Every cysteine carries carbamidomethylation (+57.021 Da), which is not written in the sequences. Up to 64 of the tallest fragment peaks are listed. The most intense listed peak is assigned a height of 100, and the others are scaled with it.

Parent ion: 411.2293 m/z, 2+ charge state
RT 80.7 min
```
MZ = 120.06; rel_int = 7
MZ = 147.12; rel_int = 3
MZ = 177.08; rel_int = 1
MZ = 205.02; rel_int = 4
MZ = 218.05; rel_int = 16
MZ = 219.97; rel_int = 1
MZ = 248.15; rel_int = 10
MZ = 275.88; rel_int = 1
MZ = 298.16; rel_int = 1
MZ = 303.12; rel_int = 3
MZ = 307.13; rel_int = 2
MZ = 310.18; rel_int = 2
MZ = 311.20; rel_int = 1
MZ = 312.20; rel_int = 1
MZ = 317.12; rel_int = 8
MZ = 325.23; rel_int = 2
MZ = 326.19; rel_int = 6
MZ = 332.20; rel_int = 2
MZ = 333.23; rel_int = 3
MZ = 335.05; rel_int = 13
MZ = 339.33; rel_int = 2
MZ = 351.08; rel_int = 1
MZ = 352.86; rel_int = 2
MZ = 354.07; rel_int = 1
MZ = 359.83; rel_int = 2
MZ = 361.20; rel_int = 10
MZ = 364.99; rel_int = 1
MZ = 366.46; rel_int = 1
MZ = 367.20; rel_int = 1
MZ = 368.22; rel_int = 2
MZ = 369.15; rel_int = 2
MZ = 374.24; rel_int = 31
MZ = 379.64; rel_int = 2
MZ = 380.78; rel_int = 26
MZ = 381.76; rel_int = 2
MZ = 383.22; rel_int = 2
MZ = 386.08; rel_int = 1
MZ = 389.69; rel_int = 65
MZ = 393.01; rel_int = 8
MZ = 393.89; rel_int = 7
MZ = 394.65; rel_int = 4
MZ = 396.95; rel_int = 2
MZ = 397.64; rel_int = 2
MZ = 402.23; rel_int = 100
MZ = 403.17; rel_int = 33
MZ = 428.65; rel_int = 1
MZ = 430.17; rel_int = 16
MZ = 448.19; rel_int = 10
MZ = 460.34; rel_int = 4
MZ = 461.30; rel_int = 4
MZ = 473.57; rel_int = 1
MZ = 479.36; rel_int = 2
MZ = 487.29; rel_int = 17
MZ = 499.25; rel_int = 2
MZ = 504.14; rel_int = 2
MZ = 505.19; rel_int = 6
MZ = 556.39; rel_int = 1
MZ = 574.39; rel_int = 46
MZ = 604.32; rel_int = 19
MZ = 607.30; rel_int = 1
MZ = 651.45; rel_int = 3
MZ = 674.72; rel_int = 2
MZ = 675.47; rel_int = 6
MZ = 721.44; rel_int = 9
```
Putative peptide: [+43.0058]-GFSLGVAK
Certainty: probable, 90%
Modified residues: carbamylation on the N-terminus | Chemical formula: C37H60N10O11 | Calculated mass: 820.4443 Da | Precursor mass error: -0.3 ppm | Share of listed intensity explained: 60% | Protein's organism: Bacillus subtilis | Observed mass: 820.444 Da
Peak identities:
- 402.23: prec-H2O++
- 574.39: y6
- 374.24: y4
- 604.32: b6
- 487.29: y5
- 430.17: b4-H2O
- 218.05: y2
- 335.05: b3
- 248.15: b2
- 361.20: y7++
- 448.19: b4
- 721.44: y7
- 317.12: b3-H2O or y3
- 120.06: Imm-F
- 675.47: b7
- 505.19: b5
- 147.12: y1
- 307.13: a3

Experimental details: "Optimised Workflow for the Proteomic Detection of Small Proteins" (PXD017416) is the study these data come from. organism=Bacillus subtilis subsp. subtilis str. 168. Experimental condition: strain: 168 trp+; material: cells; extract: Lys-C digest; method: LTQ Orbitrap Elite, CID. The experiment used CID for fragmentation. The fragment scans are low resolution (about ±0.5 m/z).